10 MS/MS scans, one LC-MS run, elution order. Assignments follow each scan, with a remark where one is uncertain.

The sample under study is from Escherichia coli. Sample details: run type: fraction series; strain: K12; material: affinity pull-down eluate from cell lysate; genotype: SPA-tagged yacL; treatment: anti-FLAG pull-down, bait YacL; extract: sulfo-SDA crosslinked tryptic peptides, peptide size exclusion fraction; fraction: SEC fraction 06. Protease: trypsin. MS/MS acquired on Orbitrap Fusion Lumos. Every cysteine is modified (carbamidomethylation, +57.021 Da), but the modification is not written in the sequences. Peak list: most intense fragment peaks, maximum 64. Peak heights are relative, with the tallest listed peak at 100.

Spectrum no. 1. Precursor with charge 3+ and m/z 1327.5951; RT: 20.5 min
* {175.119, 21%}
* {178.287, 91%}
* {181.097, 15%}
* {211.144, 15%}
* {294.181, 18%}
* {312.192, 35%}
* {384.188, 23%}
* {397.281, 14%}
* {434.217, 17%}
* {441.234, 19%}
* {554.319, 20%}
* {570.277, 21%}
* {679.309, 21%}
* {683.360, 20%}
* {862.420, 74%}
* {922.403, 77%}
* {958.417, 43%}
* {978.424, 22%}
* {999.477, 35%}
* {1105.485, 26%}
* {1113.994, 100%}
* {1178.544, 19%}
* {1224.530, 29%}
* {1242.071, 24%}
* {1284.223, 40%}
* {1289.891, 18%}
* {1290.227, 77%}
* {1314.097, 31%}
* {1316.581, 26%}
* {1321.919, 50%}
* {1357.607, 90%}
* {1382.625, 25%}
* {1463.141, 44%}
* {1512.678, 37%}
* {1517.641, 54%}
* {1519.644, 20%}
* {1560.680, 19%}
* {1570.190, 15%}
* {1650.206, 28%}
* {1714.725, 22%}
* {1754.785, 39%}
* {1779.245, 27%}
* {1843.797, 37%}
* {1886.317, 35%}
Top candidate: IPTLEECDVCHGSGAKPGTQPQTCPTCHGSGQVQMR
Confidence: 90%
Modifications: only the fixed ones
Peak assignments:
175.119	y1
211.144	b2
294.181	b3-H2O
312.192	b3
384.188	internal PGTQ
434.217	y3
441.234	internal PTLE
554.319	b5
570.277	internal PTLEE
679.309	y12++
683.360	b6
862.420	y8
922.403	y16++
958.417	b8
999.477	y9
1105.485	y20-NH3++
1113.994	y20++
1242.071	y23++
1289.891	y35+++
1290.227	y35+++ 13C
1314.097	y25++
1321.919	prec-NH3+++
1357.607	y12
1382.625	y26++
1517.641	y13
1560.680	y29-H2O++
1754.785	b16
1843.797	y16

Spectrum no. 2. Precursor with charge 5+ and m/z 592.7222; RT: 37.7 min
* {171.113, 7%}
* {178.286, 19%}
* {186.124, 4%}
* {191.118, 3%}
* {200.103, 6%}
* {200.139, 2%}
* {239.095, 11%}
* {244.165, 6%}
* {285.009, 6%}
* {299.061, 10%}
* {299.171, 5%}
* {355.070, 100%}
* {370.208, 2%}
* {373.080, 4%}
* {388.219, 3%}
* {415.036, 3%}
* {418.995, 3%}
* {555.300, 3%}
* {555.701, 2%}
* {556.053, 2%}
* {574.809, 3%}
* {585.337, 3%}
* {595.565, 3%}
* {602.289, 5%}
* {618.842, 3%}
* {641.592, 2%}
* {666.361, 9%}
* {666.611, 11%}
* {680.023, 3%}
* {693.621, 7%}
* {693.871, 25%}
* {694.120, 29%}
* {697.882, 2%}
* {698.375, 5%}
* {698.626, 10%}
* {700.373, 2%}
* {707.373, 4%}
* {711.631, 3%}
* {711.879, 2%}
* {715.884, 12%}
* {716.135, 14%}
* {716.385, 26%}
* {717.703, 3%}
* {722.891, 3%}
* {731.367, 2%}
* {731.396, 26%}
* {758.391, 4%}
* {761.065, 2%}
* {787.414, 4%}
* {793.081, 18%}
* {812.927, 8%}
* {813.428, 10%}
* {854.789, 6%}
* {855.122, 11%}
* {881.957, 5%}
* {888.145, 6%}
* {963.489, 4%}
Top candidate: VAQVGKPLELYHYPADRFVAGFIGSPK
Confidence: 90%
Modifications: none
Peak assignments:
171.113	b2
244.165	y2
299.171	b3
370.208	y4-H2O
388.219	y4
680.023	y18+++
731.396	y14++
793.081	y21+++
812.927	y15++
813.428	y15++ 13C
854.789	y23+++
855.122	y23+++ 13C

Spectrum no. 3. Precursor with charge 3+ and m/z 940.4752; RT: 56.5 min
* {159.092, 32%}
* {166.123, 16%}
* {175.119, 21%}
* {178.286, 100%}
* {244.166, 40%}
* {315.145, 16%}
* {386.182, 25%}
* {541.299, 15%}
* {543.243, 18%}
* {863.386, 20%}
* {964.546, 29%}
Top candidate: WQALPMLEQPVAAGEM(ox)SPVINPAEPK
Confidence: 35%
Runners-up: WQALPM(ox)LEQPVAAGEMSPVINPAEPK (confidence 25%)
Localization is not certain.
Peak assignments (best match):
159.092	imm(W)
244.166	y2
315.145	b2
386.182	b3
541.299	y5
964.546	y9

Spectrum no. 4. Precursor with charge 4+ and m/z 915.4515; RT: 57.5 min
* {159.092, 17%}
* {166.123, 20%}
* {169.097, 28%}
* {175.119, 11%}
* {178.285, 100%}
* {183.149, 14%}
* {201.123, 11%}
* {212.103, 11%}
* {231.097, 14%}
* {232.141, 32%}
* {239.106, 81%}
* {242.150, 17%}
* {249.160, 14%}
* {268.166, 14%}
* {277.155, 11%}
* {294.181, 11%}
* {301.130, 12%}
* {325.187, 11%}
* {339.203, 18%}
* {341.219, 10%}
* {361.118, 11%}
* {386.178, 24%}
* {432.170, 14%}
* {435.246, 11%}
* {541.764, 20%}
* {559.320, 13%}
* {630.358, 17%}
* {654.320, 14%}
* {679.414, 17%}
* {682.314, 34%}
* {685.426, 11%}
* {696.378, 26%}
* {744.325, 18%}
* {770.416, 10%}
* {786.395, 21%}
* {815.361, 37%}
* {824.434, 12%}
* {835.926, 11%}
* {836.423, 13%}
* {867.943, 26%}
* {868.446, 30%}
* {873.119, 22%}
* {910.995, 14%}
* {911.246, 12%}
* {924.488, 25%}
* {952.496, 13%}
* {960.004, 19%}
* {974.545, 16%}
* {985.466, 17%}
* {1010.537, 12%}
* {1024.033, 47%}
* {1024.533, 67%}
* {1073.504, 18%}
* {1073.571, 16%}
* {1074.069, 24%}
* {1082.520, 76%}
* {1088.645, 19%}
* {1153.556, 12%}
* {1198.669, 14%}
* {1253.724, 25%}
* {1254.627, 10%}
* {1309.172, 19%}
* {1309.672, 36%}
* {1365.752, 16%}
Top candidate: WNMLHPLETPRVPYIAQVMNDAPAVASTDYMK
Confidence: 90%
Modifications: none
Peak assignments:
159.092	imm(W)
242.150	internal AVA
268.166	internal PAV
301.130	b2
339.203	internal APAV
361.118	internal MND
432.170	b3
541.764	y10++
654.320	a5
682.314	b5
744.325	y6
815.361	y7
867.943	b14++
868.446	b14++ 13C
924.488	b15++
960.004	b16++
985.466	y9
1024.033	b17++
1024.533	b17++ 13C
1073.571	b18++
1074.069	b18++ 13C
1082.520	y10
1153.556	y11

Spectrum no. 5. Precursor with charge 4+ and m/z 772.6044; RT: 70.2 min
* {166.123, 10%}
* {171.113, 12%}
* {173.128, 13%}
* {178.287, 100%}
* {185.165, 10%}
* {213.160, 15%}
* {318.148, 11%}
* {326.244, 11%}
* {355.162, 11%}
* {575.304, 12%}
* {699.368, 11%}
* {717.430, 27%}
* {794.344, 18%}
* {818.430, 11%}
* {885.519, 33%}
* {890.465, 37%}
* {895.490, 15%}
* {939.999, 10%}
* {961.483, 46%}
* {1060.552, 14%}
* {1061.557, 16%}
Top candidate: GIM(ox)EGEYDHLPEQAFYMVGSIEEAVEK
Confidence: 50%
Runners-up: GIMEGEYDHLPEQAFYM(ox)VGSIEEAVEK (confidence 5%)
Localization is not certain.
Peak assignments (best match):
171.113	b2
318.148	b3
355.162	internal PEQ
575.304	y5
961.483	y9
1060.552	y10
1061.557	y10 13C

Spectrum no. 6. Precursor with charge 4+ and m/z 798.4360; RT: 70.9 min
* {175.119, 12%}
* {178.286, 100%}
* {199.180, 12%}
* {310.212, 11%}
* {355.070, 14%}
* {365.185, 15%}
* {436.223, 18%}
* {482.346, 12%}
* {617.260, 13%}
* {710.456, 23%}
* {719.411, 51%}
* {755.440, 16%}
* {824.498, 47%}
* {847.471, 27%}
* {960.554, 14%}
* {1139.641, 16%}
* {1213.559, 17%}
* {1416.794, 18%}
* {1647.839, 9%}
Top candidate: RVLLLDNLSDYIKPGM(ox)SVEAIQGIIASMK
Confidence: 90%
Modifications: oxidation on M16
Peak assignments:
365.185	y3
436.223	y4
482.346	b4
617.260	internal PGM(ox)SVE
710.456	b6
719.411	y7
824.498	b7
847.471	y8
960.554	y9
1139.641	b10
1647.839	y16

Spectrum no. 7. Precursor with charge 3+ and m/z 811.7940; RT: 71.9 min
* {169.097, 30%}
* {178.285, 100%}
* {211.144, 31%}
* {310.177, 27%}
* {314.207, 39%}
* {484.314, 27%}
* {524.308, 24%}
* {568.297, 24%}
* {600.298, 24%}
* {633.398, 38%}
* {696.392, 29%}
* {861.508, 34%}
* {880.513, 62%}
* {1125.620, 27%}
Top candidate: AIKPLIEDIPAFTYDLPLLYK
Confidence: 90%
Modifications: none
Peak assignments:
169.097	internal PA
211.144	internal PL
310.177	y2
568.297	internal PLIED
633.398	y5
861.508	y7
880.513	b8
1125.620	y9

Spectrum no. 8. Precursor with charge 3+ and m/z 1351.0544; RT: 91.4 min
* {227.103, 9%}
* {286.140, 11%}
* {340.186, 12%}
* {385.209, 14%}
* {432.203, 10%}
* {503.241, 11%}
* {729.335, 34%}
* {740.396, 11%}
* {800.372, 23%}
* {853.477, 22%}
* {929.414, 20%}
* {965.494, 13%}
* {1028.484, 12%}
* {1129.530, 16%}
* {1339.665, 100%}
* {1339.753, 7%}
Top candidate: DVAVLNQLPLVEPEIVPVGATIDDTLPITVEAPEACPR
Confidence: 65%
Runners-up: DVAVLNQLPLVQPEIVPVGATIDDTLPITVEAPEACPR isolated at M+1 (confidence 25%)
Another sequence also explains some of the peaks.
Peak assignments (best match):
227.103	internal EP
286.140	b3
340.186	internal PEI
385.209	b4
432.203	y3
503.241	y4
729.335	y6
740.396	b7
800.372	y7
853.477	b8
929.414	y8
1028.484	y9
1129.530	y10
1339.665	y12

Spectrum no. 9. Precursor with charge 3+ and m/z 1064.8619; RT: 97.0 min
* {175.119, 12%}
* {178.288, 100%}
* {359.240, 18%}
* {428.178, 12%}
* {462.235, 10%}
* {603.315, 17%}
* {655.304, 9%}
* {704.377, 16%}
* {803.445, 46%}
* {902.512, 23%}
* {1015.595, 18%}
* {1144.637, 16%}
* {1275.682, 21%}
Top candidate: GGDIFIIQSTCAPTNDNLMELVVMVDALR
Confidence: 90%
Modifications: only the fixed ones
Peak assignments:
175.119	y1
359.240	y3
428.178	internal PTND
603.315	b6
655.304	internal PTNDNL
704.377	y6
803.445	y7
902.512	y8
1015.595	y9
1144.637	y10
1275.682	y11

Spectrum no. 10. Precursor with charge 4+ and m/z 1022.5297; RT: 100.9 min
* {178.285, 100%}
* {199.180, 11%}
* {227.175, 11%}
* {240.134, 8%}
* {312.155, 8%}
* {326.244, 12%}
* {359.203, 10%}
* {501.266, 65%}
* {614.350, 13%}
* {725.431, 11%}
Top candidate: LLVMGGGIIGLEMGTVYHALGSQIDVVEMFDQVIPAADK
Confidence: 60%
Peak assignments:
199.180	a2
227.175	b2
240.134	internal PAA
326.244	b3
501.266	y5
614.350	y6